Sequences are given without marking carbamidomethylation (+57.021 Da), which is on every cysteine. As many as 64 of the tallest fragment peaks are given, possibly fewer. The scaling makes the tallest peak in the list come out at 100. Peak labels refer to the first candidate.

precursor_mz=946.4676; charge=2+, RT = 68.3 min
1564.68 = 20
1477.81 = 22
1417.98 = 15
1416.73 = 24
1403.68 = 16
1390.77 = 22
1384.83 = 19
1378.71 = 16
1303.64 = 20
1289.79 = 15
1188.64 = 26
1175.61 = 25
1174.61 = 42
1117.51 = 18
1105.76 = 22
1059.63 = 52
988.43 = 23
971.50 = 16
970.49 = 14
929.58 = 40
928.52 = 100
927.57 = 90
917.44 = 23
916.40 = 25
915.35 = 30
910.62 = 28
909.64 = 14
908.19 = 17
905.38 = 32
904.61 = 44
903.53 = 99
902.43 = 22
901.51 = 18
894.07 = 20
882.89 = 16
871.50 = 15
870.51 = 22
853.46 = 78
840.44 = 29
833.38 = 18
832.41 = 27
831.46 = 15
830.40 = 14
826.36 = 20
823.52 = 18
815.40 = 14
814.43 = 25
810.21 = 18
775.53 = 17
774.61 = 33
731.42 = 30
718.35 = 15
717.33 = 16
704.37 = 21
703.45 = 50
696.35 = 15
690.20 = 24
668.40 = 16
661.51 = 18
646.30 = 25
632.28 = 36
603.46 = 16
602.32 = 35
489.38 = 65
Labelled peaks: 489.38: y5, 602.32: y6, 603.46: y6 M+1, 703.45: y7, 704.37: y7 M+1, 717.33: b7, 774.61: y8, 775.53: y8 M+1, 814.43: b8-H2O, 832.41: b8, 833.38: b8 M+1, 903.53: y9, 904.61: y9 M+1, 970.49: b10-H2O, 971.50: b10-NH3, 988.43: b10, 1059.63: y11, 1117.51: b11, 1174.61: y12, 1175.61: y12 M+1, 1188.64: b12, 1303.64: y13, 1390.77: y14, 1477.81: y15, 1564.68: y16
Likeliest peptide: LNVSSSEDGVEATIGTGVR with an M+1 precursor
Match confidence: probable, 90%
PTMs: none | Molecular formula: C77H131N23O32 | Calculated mass: 1889.9330 Da | Protein's organism: Myxococcus xanthus | Precursor neutral mass: 1890.921 Da (M+1 peak) | Residues whose order the peaks leave open: L1-V3, G9-V10, G15-R19

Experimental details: The sample is from Myxococcus xanthus DK 1622. The sample: strain: DK1622; material: colony cells from interaction zone; medium: CTT agar (1.5%); pairing: wild type with wild type (non-boundary); genotype: wild type. The protein sample was treated with trypsin for digestion. Acquired on LTQ Orbitrap Velos with CID. Fragment masses are of low resolution, good to about 0.5 m/z.